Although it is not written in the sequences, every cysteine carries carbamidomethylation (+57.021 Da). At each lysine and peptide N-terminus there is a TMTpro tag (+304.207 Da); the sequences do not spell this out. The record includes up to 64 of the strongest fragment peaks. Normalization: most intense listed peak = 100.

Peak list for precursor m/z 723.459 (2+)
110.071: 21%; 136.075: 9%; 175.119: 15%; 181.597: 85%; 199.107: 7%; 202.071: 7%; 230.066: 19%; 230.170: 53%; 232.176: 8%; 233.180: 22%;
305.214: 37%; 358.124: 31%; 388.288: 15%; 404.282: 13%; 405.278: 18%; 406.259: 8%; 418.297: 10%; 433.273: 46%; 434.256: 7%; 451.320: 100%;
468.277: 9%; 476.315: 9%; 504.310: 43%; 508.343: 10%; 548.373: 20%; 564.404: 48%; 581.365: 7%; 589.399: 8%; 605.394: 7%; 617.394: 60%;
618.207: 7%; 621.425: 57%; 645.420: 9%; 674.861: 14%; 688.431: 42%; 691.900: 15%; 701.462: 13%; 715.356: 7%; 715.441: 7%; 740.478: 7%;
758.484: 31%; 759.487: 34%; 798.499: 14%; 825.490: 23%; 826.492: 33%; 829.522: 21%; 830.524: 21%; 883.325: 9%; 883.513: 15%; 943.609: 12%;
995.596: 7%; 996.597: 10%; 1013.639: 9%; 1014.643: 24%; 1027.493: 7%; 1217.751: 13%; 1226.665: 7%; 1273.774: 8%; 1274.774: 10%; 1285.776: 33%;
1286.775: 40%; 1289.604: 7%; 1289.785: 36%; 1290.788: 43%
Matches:
1. QALAHGLK	0.99
Calculated monoisotopic mass: 1444.9011 Da
Matched intensity: 44%
Bonds covered: 7 of 7
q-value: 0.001
Protein: Aconitate hydratase, mitochondrial (Aco2, Q99KI0)
Protein positions: 402-409
Protein's organism: Mus musculus
Residues the ladder does not order: none
Peak assignments: 451.32 (y1) | 617.39 (b3) | 621.43 (y3) | 564.40 (y2) | 433.27 (b1) | 504.31 (b2) | 688.43 (b4) | 305.21 (cleaved tag) | 758.48 (y4) | 825.49 (b5) | 830.52 (y5 isotope) | 829.52 (y5) | 110.07 (imm(H)) | 405.28 (a1) | 476.32 (a2) | 1013.64 (y7) | 589.40 (a3) | 995.60 (b7) | 740.48 (y4-H2O)

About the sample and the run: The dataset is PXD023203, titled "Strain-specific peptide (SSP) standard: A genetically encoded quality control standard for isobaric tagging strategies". The sample was obtained from Mus musculus. The sample: material: liver; mixed channels: liver from 8 mouse strains (129S1/SvImJ, A/J, C57BL/6J, CAST/EiJ, NOD/ShiLtJ, NZO/HlLtJ, PWK/PhJ, WSB/EiJ). The digest was prepared with trypsin. The fragmentation method was HCD, and the measurements were made on Orbitrap Eclipse.